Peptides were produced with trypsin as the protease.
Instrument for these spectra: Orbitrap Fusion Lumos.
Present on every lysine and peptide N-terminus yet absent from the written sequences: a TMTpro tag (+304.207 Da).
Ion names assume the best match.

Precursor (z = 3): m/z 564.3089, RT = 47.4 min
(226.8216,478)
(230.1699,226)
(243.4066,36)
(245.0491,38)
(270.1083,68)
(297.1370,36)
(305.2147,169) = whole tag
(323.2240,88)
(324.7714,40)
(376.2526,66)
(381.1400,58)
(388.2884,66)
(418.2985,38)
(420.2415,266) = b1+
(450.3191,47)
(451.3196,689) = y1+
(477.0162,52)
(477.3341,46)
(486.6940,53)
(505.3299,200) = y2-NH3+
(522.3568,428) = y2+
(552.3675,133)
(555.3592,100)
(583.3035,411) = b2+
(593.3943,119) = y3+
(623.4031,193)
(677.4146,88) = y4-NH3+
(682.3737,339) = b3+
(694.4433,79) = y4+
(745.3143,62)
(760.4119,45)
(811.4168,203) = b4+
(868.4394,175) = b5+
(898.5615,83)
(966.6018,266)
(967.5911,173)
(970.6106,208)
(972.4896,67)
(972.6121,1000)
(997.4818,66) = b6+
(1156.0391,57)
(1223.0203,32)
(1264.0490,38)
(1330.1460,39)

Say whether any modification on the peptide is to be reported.
Nope.

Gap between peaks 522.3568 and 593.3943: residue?
The interval measures 71.0375 and matches alanine (A), residue mass 71.0371.

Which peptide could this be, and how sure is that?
{"DYVEGETAAK": "very strong"}

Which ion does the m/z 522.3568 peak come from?
m/z 522.3568 is assigned as y2+, that is, the last 2 residues (AK), charge 1+.

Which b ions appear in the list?
b1, b2, b3, b4, b5 and b6.